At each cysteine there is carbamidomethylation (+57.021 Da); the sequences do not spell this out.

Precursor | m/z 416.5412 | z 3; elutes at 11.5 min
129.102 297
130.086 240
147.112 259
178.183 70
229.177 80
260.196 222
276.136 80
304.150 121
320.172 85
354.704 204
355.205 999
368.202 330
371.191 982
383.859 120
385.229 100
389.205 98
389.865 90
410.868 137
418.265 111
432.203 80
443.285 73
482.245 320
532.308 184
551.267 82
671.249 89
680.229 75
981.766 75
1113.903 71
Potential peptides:
  RGPGNSM(ox)NTGLK	0.98
Molecular formula: C49H86N18O18S
Backbone bonds with an ion: 6 of 11
Measured neutral mass: 1246.602 Da
Peptide ends: one end was not made by the enzyme
Explained peaks:
y1-H2O 129.102
y1-NH3 130.086
y1 147.112
y2 260.196
b6-H2O(2+) 276.136
b4 368.202
precursor-NH3(3+) 410.868
y4 418.265
y8-NH3(2+) 432.203
b5 482.245
y5 532.308

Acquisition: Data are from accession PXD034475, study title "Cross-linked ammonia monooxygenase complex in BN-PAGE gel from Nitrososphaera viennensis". Taxon: Nitrososphaera viennensis EN76. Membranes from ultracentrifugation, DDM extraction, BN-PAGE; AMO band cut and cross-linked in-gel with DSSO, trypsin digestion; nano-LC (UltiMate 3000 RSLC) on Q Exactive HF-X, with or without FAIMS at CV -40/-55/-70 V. The sample: strain: EN76; material: membrane protein complex (ammonia monooxygenase band); treatment: DSSO cross-linking; medium: freshwater medium with ammonium chloride and pyruvate, continuous culture; extract: DDM membrane extract, BN-PAGE band 7. The proteins had been digested by trypsin. The experiment used HCD for fragmentation.